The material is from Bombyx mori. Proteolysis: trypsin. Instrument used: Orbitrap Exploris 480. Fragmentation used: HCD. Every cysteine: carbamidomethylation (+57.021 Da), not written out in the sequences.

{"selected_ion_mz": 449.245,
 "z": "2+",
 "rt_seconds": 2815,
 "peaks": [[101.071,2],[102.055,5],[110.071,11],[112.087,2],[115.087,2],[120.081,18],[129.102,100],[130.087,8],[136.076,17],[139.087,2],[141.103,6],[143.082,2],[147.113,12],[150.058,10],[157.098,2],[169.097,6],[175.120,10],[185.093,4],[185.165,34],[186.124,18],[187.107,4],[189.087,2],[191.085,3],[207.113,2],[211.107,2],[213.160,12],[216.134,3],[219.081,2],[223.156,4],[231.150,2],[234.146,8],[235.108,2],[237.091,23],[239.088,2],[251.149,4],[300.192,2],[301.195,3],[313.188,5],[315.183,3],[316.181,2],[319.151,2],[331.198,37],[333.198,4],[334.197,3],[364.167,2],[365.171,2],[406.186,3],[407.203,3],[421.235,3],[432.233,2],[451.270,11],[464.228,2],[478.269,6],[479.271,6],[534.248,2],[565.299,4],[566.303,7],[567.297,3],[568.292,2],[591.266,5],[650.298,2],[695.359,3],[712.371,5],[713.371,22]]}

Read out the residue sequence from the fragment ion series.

The precursor m/z of 449.245 at charge 2+ translates to a neutral mass of 896.475 Da.

With water plus a proton (19.018) as the starting point, the y ladder from the C-terminus reads:
y1 147.113: +128.095 = K
y2 234.146: +87.033 = S
y3 331.198: +97.052 = P
y4 478.269: +147.071 = F
y5 565.299: +87.030 = S
y6 712.371: +147.072 = F
Beyond the last y ion, up to the whole peptide (MH+): 185.11 = possibly G + K (order not shown)

b-ion ladder, read starting at the N-terminus, from a single proton (1.007):
b2 186.124: +185.117 = possibly G + K (order not shown)
b? 567.297: +381.173 = an unassigned stretch
Difference between MH+ less water and the last b ion: 312.18 = an unassigned stretch

So far the sequence reads [185.117 Da]FSFPSK, with masses in place of the unread parts.

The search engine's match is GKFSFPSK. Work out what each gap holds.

185.117: GK, 185.116 by calculation
Peptide mass: 896.476 Da (calculated).

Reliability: very high
Assignments:
* 129.10 = y1-H2O+
* 331.20 = y3+
* 186.12 = b2+
* 120.08 = Imm-F
* 147.11 = y1+
* 234.15 = y2+
* 130.09 = y1-NH3+
* 478.27 = y4+
* 169.10 = b2-NH3+
* 712.37 = y6+
* 313.19 = y3-H2O+
* 565.30 = y5+
* 216.13 = y2-H2O+
* 315.18 = b3-H2O+
* 567.30 = b5+